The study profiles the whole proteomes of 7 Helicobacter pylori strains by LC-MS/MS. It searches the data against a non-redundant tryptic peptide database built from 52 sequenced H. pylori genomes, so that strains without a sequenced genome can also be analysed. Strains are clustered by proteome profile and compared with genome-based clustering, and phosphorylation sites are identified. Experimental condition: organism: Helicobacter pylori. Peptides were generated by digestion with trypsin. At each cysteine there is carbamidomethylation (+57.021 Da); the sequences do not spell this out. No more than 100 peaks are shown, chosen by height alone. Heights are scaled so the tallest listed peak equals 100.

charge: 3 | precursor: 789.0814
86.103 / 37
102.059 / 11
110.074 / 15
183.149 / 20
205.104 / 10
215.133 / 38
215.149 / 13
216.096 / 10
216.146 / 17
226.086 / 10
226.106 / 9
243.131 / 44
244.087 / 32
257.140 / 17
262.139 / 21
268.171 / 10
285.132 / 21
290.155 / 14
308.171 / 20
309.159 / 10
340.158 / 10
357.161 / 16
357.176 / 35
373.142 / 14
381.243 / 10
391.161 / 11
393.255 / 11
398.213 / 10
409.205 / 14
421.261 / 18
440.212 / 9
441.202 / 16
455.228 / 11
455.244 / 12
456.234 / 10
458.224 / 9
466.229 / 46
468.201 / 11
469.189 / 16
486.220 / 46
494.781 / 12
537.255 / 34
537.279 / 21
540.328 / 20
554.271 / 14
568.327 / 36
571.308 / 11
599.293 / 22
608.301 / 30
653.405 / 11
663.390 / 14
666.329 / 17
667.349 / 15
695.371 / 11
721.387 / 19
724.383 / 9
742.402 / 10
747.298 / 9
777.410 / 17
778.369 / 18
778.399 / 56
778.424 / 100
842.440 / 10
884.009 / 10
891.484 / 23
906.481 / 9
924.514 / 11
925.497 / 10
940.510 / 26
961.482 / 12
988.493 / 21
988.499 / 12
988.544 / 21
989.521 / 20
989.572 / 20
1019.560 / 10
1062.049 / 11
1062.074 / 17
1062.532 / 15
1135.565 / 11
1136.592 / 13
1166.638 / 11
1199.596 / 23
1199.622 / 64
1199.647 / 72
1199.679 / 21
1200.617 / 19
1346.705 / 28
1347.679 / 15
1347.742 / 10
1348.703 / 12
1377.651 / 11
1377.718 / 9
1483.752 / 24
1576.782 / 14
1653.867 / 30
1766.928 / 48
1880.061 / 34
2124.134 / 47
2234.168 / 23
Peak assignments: y2 262.139 | y3 409.205 | y3++ 205.104 | y4 466.229 | y5 537.255 | y6 608.301 | y7 721.387 | y8 778.399 | y9 891.484 | y10 988.544 | y10++ 494.781 | y12 1199.647 | y13 1346.705 | y14 1483.752 | y14++ 742.402 | y16 1653.867 | y17 1766.928 | y18 1880.061 | y18++ 940.510 | y20++ 1062.074 | b2 243.131 | b3 357.176 | b4 486.220 | b5 599.293 | b9 1019.560 | b10 1166.638 | b12 1377.718 | y21-H2O 2234.168 | b4-H2O 468.201 | b4-NH3 469.189 | b6-NH3 695.371 | b17-NH3++ 906.481 | a4 458.224 | a5 571.308 | internal HF-CO 257.140 | internal HF 285.132 | internal GLH 308.171 | internal AGFD 391.161 | immonium H 110.074
Match: LENEILGLHFPNPLGLAAGFDK
Certainty: 99%
Modified residues: none; Chemical formula: C110H169N27O31; Theoretical neutral mass: 2364.2478 Da; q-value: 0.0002; Taxon: Helicobacter pylori; Stretches of unproven order: L1-E2, G7-L8, P11-N12, D21-K22